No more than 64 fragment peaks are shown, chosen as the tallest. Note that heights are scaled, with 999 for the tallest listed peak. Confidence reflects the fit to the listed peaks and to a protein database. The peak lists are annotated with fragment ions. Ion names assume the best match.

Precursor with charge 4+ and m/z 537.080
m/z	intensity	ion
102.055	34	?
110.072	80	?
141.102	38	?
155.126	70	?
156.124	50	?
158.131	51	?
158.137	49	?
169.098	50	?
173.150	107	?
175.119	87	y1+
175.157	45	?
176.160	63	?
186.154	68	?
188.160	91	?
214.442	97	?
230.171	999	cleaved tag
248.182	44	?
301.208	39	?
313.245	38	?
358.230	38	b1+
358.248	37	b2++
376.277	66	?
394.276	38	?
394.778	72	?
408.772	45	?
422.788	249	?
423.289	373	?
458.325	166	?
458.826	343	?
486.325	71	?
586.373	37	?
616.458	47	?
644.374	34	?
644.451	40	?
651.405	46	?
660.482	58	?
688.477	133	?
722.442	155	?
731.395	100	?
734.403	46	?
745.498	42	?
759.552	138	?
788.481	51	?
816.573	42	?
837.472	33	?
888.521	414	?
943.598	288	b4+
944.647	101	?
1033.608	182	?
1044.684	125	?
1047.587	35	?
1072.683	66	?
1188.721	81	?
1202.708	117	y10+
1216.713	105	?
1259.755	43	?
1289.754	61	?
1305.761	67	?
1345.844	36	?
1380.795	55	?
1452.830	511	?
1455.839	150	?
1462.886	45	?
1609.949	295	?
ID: [TMT6plex]-QK[TMT6plex]LDPAASVTGSK[TMT6plex]R
Certainty: 90%
PTMs: a TMT 6/10/11-plex tag on the N-terminus, a TMT 6/10/11-plex tag on K2 and a TMT 6/10/11-plex tag on K13 | Calculated mass: 2144.2886 Da | Intensity explained: 21% | Bonds covered: 4 of 13 | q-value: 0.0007 | Protein's organism: Homo sapiens

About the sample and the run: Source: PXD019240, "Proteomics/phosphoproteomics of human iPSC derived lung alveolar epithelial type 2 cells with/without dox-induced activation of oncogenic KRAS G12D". Material from Homo sapiens was analysed. Experimental condition: strain: iPSC line with NKX2-1 GFP and SFTPC tdTomato reporters; material: iPSC-derived alveolar epithelial type 2 cells; genotype: doxycycline-inducible KRAS G12D in AAVS1; extract: whole proteome; tmt mix: doxycycline vs vehicle. Proteolytic enzyme: trypsin. Mass spectrometer: Q Exactive HF-X. Fragment m/z values are singly charged equivalents where a charge could be assigned, and as recorded otherwise.